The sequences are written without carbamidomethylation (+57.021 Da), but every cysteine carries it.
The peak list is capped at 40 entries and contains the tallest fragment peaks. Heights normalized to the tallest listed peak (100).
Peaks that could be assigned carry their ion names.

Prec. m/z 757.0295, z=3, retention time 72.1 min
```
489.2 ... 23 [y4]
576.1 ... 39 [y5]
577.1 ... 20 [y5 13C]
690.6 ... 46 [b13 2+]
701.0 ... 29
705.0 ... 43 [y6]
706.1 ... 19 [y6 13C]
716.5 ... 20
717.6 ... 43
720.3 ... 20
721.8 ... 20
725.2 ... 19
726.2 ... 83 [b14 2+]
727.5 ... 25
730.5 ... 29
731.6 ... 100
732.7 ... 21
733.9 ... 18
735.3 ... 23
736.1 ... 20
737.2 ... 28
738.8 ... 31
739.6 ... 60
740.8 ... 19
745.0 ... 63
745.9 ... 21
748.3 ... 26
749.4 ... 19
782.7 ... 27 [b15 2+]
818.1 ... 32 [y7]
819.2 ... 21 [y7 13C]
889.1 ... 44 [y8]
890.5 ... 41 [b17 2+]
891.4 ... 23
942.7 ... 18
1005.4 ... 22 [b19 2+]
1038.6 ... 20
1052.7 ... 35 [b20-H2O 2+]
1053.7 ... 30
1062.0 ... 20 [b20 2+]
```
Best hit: SSDGETFEVEEAVALESQTIK 90%
Modifications: none
Molecular formula: C96H153N23O40
Neutral mass: 2268.067 Da

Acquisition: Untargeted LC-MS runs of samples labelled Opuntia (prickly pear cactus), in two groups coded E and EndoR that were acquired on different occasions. The protein sample was treated with trypsin for digestion. Acquired with CID fragmentation. Low-resolution MS/MS; allow 0.5 m/z on fragment masses.